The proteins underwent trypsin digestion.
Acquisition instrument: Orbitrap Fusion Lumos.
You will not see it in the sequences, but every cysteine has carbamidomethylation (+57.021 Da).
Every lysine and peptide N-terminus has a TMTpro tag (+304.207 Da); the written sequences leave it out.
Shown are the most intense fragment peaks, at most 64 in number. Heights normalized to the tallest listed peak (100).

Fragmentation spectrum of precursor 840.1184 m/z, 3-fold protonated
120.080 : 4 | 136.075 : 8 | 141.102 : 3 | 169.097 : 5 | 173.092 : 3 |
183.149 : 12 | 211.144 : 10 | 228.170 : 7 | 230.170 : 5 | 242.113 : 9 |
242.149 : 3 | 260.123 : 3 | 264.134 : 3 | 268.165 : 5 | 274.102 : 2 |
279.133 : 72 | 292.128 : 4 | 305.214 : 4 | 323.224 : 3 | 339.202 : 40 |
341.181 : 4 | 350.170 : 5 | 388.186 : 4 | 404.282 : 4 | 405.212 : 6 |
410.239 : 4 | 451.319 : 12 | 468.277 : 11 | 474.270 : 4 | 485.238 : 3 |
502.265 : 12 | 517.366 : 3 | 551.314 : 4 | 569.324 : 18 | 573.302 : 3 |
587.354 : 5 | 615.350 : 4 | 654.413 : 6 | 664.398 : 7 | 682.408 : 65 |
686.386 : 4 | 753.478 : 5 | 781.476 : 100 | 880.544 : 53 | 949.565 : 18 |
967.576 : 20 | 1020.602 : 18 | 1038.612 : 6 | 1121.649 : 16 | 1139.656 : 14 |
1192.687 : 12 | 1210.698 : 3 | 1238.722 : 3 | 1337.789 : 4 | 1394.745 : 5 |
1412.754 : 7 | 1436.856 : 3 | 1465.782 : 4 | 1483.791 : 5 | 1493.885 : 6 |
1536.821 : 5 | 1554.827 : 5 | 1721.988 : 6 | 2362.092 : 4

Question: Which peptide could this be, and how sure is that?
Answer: YTIVVSATASDAAPLQYLAPY (very strong)

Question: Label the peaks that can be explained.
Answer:
imm Y	136.08
internal AP-CO	141.10
internal AP	169.10
internal AT	173.09
internal PL-CO	183.15
internal PL	211.14
internal SAT-H2O	242.11
internal LQ	242.15
internal SAT	260.12
internal QY-CO	264.13
internal ASD	274.10
y2	279.13
internal QY	292.13
whole tag	305.21
internal PLQ	339.20
y3	350.17
internal LQY	405.21
internal APLQ	410.24
b1	468.28
internal PLQY	502.27
b2-H2O	551.31
b2	569.32
internal PLQYL	615.35
a3	654.41
b3-H2O	664.40
b3	682.41
internal PLQYLA	686.39
a4	753.48
b4	781.48
b5	880.54
b6-H2O	949.57
b6	967.58
b7-H2O	1020.60
b7	1038.61
b8-H2O	1121.65
b8	1139.66
b9-H2O	1192.69
b9	1210.70
b11-H2O	1394.75
b11	1412.75
b12-H2O	1465.78
b12	1483.79
b13-H2O	1536.82
b13	1554.83

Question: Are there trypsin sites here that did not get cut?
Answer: No missed sites.